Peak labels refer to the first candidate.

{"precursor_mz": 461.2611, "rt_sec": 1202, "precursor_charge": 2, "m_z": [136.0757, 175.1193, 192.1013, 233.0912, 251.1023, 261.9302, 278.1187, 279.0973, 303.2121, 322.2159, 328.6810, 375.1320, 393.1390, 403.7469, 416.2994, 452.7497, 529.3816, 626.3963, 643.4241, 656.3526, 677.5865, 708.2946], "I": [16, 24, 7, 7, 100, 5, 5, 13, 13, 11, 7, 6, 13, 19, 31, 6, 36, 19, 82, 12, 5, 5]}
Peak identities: {"y1": 175.1193, "y2": 303.2121, "y3": 416.2994, "y4": 529.3816, "y5": 643.4241, "y5^2": 322.2159, "y6^2": 403.7469, "b2": 279.0973, "b3": 393.1390, "y5-17": 626.3963, "b3-18": 375.1320, "a2": 251.1023, "precursor-17^2": 452.7497, "imm Y": 136.0757}
Best match: DYNLLKR
Confidence: very strong, 99%
Mods: none
Chemical formula: C41H68N12O12
Monoisotopic mass: 920.5080 Da
Error: -0.3 ppm
Bond coverage: 6 of 6
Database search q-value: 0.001
Protein match: Formate--tetrahydrofolate ligase (fhs, A0A4P9C900)
Termini: one end was not made by the enzyme
Residues whose order the peaks leave open: none

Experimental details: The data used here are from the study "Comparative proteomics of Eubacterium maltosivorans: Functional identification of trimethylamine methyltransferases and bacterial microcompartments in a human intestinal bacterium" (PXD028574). Source organism: Eubacterium maltosivorans. The sample: material: cells; medium: basal medium with 2.5 g/L peptone and 2.5 g/L yeast extract; treatment: choline; dose: 20 mM; time: late exponential phase. The peptides result from digestion with trypsin. Setup: Orbitrap Exploris 480, HCD.